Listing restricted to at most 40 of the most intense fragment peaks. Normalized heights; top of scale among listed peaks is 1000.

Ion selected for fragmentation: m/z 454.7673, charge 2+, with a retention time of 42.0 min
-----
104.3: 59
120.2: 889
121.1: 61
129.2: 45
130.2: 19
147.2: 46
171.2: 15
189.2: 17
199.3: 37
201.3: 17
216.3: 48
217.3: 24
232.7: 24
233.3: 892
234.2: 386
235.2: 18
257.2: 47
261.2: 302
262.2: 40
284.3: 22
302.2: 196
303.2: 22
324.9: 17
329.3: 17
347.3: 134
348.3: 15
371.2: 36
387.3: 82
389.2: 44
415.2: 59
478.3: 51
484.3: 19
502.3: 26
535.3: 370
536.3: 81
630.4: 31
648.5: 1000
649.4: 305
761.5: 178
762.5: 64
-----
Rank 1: FLLGMISK [0.99]
Calculated mass: 907.5201 Da
Bond coverage: 7 of 7
From protein: Endo-1,4-beta-xylanase (Ccel_0750, B8I7X1)
Location: 290-297
Organism: Ruminiclostridium cellulolyticum
Observed mass: 907.520 Da
Order taken from the database: none
Peak annotations:
648.5  y6+
233.3  a2+
234.2  y2+
535.3  y5+
649.4  y6+ isotope
261.2  b2+
761.5  y7+
347.3  y3+
536.3  y5+ isotope
762.5  b7+
478.3  y4+
216.3  y2-H2O+
147.2  y1+
129.2  y1-H2O+
630.4  y6-H2O+
329.3  y3-H2O+

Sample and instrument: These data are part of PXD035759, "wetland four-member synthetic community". Sample conditions: organism: Ruminiclostridium cellulolyticum + Desulfovibrio vulgaris + Methanospirillum hungatei + Methanosaeta concilii; strain: H10 + Hildenborough + JF-1 + GP6; material: cells (quad-culture cell pellet); medium: modified VM medium with 10 g/L cellulose. Digest: trypsin. Tandem mass spectra were obtained on LTQ Orbitrap Elite by means of HCD fragmentation. Low-resolution MS/MS; allow 0.5 m/z on fragment masses.